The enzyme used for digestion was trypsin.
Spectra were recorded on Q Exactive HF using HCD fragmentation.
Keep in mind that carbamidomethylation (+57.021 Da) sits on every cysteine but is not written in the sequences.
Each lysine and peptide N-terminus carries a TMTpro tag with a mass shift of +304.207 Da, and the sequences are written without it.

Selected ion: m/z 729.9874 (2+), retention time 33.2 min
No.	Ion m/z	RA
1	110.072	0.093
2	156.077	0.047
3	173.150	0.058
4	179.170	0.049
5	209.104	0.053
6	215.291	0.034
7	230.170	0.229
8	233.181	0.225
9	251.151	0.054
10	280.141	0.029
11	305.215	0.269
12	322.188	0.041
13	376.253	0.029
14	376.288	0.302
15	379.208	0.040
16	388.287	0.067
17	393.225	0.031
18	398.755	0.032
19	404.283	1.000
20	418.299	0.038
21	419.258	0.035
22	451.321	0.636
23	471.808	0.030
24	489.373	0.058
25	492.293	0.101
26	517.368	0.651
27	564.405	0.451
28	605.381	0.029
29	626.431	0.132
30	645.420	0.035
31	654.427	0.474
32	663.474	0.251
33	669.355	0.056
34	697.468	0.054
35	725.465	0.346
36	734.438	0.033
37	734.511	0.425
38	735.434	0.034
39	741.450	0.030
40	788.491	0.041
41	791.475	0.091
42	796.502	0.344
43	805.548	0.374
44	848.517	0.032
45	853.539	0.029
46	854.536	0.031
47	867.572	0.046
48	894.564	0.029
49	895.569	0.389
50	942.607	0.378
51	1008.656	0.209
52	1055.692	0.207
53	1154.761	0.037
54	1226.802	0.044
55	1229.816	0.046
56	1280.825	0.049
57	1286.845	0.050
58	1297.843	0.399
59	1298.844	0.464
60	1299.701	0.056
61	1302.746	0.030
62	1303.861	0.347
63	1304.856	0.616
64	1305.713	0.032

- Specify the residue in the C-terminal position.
  Lysine [K].

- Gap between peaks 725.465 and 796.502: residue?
  Delta = 71.037; match: alanine (A) (residue mass 71.037).

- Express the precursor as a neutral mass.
  The value is 1457.960 Da, the product of (m/z − 1.00728) and 2.

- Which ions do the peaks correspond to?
  451.321 = y1, 564.405 = y2, 663.474 = y3, 734.511 = y4, 805.548 = y5, 942.607 = y6, 471.808 = y6^2+, 1055.692 = y7, 404.283 = b1, 517.368 = b2, 654.427 = b3, 725.465 = b4, 796.502 = b5, 398.755 = b5^2+, 895.569 = b6, 1008.656 = b7, 376.288 = a1, 489.373 = a2, 626.431 = a3, 697.468 = a4, 867.572 = a6, 209.104 = internal HA, 251.151 = internal IH, 280.141 = internal HAA, 322.188 = internal IHA, 379.208 = internal HAAV, 393.225 = internal IHAA, 110.072 = imm(H), 305.215 = tag ion

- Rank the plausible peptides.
  VIHAAVLK (0.99)

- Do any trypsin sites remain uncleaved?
  It has none.

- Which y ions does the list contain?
  y1, y2, y3, y4, y5, y6 and y7.